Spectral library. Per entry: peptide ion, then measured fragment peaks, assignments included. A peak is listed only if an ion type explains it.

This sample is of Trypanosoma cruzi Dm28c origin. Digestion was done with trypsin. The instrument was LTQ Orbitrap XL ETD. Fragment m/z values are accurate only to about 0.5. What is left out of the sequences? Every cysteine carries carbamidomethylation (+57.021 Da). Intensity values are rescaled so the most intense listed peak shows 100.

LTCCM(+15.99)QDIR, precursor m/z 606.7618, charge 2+
215.1	7	b2
288.2	60	y2
357.2	11	b3-H2O
403.3	10	y3
499.8	100	y7 2+
517.3	6	b4-H2O
531.3	16	y4
532.4	6	y4 13C
550.4	33	y8 2+
678.4	20	y5
679.4	6	y5 13C
838.3	30	y6
839.3	12	y6 13C
907.3	14	b7-H2O
925.3	20	b7
926.3	6	b7 13C
998.4	23	y7
999.4	13	y7 13C
1038.4	7	b8
Assignment confidence: firm

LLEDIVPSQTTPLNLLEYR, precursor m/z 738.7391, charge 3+
471.3	4	b4
509.5	11	y8 2+
580.2	4	y4
584.3	10	b5
590.4	10	b11-H2O 2+
665.3	9	b6-H2O or y11-H2O 2+
683.4	40	b6
757.5	11	y13-H2O 2+
766.6	100	y13 2+
816.2	14	y14 2+
920.5	26	y7
921.5	12	y7 13C
1017.5	24	y8
Assignment confidence: firm

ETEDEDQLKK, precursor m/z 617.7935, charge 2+
213.2	7	b2-H2O
275.2	18	y2
342.2	8	b3-H2O
360.2	5	b3
370.4	6	y3-H2O
380.7	13	y6 2+
388.4	12	y3
438.4	37	y7 2+
457.2	35	b4-H2O
475.1	8	b4
498.4	12	y4-H2O
516.4	64	y4
517.5	13	y4 13C
553.5	52	y9 2+
631.4	53	y5
632.4	16	y5 13C
701.3	18	b6-H2O
702.2	7	b6-H2O 13C
719.2	8	b6
742.4	19	y6-H2O
760.4	100	y6
761.5	31	y6 13C
829.3	9	b7-H2O
857.5	7	y7-H2O
875.4	55	y7
876.5	16	y7 13C
942.4	25	b8-H2O
943.4	11	b8-H2O 13C
986.5	5	y8-H2O
1004.5	24	y8
1005.5	8	y8 13C
1088.5	15	b9
1089.4	5	b9 13C
Assignment confidence: firm